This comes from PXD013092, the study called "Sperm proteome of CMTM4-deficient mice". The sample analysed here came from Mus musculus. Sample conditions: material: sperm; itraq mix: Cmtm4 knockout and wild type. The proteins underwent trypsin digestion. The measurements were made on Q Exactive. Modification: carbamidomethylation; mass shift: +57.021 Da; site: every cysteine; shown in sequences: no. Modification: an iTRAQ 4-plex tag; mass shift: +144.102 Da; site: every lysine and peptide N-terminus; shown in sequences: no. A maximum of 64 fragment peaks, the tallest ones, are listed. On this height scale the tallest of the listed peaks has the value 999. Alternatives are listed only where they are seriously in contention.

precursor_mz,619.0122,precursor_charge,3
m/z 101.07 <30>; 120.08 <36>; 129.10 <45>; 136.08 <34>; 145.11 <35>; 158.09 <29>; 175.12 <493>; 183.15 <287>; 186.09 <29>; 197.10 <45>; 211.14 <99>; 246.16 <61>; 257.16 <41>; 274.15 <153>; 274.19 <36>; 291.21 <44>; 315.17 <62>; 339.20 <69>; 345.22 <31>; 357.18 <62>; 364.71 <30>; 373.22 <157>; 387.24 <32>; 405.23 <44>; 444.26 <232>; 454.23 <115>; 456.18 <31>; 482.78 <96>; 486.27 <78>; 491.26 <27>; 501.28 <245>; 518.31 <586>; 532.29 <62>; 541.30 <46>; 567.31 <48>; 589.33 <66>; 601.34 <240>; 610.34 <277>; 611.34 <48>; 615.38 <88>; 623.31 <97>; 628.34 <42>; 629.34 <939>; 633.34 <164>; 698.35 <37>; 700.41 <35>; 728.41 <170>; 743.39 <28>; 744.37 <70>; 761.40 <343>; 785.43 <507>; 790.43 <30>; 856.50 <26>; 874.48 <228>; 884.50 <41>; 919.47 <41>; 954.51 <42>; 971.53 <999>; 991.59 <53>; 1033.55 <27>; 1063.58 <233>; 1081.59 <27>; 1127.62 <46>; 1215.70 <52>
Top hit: EVAGQVGVPLQDLMVR (prob. 0.99)
Calculated monoisotopic mass: 1854.0155 Da
Precursor mass error: -0.4 ppm
Cleavages seen: 15 of 15
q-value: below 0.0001
Ion assignments: 175.12 -> y1 +R, 274.19 -> y2 +V, 405.23 -> y3 +M, 518.31 -> y4 +L, 633.34 -> y5 +D, 761.40 -> y6 +Q, 874.48 -> y7 +L, 971.53 -> y8 +P, 486.27 -> y8^2+, 1127.62 -> y10 +GV, 274.15 -> b1 +E, 373.22 -> b2 +V, 444.26 -> b3 +A, 501.28 -> b4 +G, 629.34 -> b5 +Q, 728.41 -> b6 +V, 785.43 -> b7 +G, 884.50 -> b8 +V, 158.09 -> y1-NH3, 257.16 -> y2-NH3, 743.39 -> y6-H2O, 744.37 -> y6-NH3, 954.51 -> y8-NH3, 246.16 -> a1, 345.22 -> a2, 601.34 -> a5, 700.41 -> a6, 856.50 -> a8, 183.15 -> int PL-CO, 186.09 -> int GQ, 211.14 -> int PL, 339.20 -> int PLQ, 357.18 -> int LQD, 454.23 -> int PLQD, 567.31 -> int PLQDL, 698.35 -> int PLQDLM, 101.07 -> imm Q, 145.11 -> cleaved tag